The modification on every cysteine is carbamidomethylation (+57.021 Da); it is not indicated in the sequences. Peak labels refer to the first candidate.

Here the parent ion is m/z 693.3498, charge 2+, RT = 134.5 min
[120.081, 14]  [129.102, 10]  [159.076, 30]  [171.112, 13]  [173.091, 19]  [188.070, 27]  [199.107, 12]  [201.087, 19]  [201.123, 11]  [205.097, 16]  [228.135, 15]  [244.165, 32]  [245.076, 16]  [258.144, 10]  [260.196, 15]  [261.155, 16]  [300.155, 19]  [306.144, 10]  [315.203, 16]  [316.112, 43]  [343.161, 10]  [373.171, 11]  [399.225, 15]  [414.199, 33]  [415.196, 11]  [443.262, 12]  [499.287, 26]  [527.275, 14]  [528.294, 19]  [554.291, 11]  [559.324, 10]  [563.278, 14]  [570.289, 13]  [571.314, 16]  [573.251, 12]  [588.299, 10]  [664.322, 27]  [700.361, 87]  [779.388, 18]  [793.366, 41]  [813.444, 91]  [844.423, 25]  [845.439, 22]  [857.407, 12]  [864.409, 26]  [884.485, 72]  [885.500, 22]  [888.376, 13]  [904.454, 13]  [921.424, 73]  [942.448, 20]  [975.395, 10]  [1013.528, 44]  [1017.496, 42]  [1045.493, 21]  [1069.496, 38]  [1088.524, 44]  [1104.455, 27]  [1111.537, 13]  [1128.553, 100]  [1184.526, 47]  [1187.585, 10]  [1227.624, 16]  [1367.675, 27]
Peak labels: 129.102 = y1-H2O | 159.076 = b2 | 244.165 = y2 | 258.144 = b3 | 315.203 = y3 | 316.112 = int(DEA) | 373.171 = b4 | 443.262 = y4 | 554.291 = y5-NH3 | 571.314 = y5 | 573.251 = b6 | 700.361 = y6 | 813.444 = y7 | 884.485 = y8 | 1013.528 = y9 | 1111.537 = y10-NH3 | 1128.553 = y10 | 1227.624 = y11
Peptide: SAVDEAIEQQAPK 0.99
Mods: none | Share of listed intensity explained: 39% | Bonds covered: 10 of 12 | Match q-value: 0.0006 | Specificity: one end was not made by the enzyme | Order not fixed by the main ion series: S1-A2, P12-K13

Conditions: The origin of the sample is Schaalia odontolytica. The proteins were cleaved with trypsin. MS/MS acquired on Orbitrap Fusion.